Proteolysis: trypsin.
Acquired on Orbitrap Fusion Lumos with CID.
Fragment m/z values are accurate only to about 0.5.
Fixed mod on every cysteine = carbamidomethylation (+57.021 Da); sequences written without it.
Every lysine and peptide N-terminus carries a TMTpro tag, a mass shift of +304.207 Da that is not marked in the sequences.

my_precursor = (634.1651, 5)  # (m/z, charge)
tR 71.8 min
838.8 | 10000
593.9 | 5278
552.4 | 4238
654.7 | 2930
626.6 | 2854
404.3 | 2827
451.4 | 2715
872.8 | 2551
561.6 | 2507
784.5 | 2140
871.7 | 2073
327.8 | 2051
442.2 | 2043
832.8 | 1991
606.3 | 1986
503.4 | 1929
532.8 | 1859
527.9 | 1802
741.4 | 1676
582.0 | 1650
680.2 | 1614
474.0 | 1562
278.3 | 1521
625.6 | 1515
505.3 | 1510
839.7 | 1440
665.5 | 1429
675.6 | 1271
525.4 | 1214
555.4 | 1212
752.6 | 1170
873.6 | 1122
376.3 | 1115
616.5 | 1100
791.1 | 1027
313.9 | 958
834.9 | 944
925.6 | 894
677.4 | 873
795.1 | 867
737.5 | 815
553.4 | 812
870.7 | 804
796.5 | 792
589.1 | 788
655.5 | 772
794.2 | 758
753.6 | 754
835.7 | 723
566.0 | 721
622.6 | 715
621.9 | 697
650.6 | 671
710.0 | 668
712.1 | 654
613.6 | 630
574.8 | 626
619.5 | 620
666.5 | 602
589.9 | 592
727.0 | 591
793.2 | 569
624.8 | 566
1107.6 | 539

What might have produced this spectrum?
HLVYESDKNKDEMLTK, 99%

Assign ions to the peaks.
278.3: b2^2, 327.8: b3^2, 442.2: b1, 451.4: y1, 474.0: b5^2, 527.9: b8^3, 552.4: y2, 553.4: y2 isotope, 555.4: b2, 574.8: b7^2, 665.5: y3, 666.5: y3 isotope, 741.4: y11^3, 791.1: b8^2, 794.2: y8^2, 796.5: y4, 838.8: y13^3, 871.7: y14^3, 872.8: b14^3, 925.6: y5

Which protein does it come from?
Reticulocalbin-1 (Rcn1, D3ZUB0), residues 281 to 296.

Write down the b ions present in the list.
b1, b2, b3, b5, b7, b8 and b14.